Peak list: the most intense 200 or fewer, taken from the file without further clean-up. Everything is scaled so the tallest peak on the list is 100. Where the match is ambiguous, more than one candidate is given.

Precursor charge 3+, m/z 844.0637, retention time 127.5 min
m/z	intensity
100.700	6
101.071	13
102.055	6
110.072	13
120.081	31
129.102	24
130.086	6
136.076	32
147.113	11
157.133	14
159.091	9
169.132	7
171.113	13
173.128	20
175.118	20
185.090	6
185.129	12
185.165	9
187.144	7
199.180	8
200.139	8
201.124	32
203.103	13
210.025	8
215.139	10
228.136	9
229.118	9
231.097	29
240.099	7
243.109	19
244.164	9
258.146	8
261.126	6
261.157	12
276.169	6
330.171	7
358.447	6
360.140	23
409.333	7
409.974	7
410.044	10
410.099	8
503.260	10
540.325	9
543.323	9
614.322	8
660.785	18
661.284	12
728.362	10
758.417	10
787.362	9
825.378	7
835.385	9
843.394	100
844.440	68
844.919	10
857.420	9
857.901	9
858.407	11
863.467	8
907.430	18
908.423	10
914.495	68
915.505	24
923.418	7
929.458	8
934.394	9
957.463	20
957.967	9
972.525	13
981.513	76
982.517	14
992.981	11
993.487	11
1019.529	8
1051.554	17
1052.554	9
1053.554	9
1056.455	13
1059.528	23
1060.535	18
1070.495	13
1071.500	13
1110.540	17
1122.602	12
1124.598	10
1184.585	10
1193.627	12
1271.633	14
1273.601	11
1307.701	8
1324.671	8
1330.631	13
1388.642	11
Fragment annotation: imm. Q = 101.071, imm. E = 102.055, imm. H = 110.072, imm. W = 159.091, y_1 = 175.118, a_2 = 203.103, b_2 = 231.097, y_2 = 276.169, b_3 = 360.140, y_5 = 543.323, y_14^2 = 728.362, y_7 = 758.417, y_16^2 = 857.420, y_9 = 914.495, y_9+i = 915.505, y_18^2 = 957.463, y_18^2+i = 957.967, y_19^2 = 992.981, y_19^2+i = 993.487, y_10 = 1051.554, y_10+i = 1052.554, y_10+2i = 1053.554, y_11 = 1122.602, y_12 = 1193.627, y_13 = 1324.671
Interpretation: TEEWATVEEMMAAHGVQSPGLTR
Conf.: 0.99
Modifications: none; From protein: Nuclear protein localization protein 4 homolog (DPMN_026873, A0A9D4LU73); Residues the ladder does not order: T1-E2, T6-V7, G15-V16, Q17-S18, P19-L21

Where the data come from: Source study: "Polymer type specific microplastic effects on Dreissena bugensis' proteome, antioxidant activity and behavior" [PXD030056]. The biological material was derived from Dreissena rostriformis bugensis. Experimental condition: material: digestive gland. Enzyme: trypsin. The mass spectrometer was Q Exactive HF-X.